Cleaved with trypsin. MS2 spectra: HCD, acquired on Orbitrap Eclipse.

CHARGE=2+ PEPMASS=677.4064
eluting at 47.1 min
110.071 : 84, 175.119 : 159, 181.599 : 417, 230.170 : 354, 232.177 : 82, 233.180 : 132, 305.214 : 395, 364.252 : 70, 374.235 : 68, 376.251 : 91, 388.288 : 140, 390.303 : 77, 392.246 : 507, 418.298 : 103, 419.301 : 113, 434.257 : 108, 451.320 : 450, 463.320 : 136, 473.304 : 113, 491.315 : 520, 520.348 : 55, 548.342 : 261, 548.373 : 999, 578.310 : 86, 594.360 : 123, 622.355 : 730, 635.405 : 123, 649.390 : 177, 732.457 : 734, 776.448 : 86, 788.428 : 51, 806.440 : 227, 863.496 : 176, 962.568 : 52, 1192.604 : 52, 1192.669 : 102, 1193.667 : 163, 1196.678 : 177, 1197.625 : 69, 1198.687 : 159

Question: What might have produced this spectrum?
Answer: [+304.2071]-SVMPSPK[+304.2071] (0.99)

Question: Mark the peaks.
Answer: y2 at 548.373, y4 at 732.457, b3 at 622.355, b2 at 491.315, b1 at 392.246, y1 at 451.320, cleaved tag at 305.214, b5 at 806.440, y5 at 863.496, a2 at 463.320, a3 at 594.360, y3 at 635.405, b2-H2O at 473.304, a1 at 364.252, y6 at 962.568, b5-H2O at 788.428

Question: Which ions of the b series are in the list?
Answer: b1, b2, b3 and b5.